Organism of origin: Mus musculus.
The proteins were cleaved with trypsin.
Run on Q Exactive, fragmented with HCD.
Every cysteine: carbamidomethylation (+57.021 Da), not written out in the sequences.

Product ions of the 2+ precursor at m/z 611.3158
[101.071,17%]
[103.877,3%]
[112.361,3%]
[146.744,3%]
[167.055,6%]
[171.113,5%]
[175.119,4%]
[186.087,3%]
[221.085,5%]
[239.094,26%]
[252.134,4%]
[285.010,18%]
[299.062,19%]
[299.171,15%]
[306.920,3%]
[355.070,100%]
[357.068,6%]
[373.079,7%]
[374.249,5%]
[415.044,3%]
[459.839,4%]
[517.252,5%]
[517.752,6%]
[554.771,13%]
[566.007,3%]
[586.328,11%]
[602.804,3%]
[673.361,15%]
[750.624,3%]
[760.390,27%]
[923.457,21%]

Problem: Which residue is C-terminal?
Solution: Arginine, written R.

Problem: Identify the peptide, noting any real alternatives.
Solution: LGQYSSPDAKR - very strong

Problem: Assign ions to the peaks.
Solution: 101.07 -> Q immonium; 171.11 -> b2; 175.12 -> y1; 299.17 -> b3; 374.25 -> y3; 517.25 -> y9-H2O++; 517.75 -> y9-NH3++; 554.77 -> y10++; 586.33 -> y5; 602.80 -> parent-NH3++; 673.36 -> y6; 760.39 -> y7; 923.46 -> y8

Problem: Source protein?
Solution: Complement C4-A (C4a, A0AAQ4VMX2), residues 689 to 699; number of other genes with the same peptide: 4.

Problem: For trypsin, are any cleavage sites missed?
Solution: 1, after K10.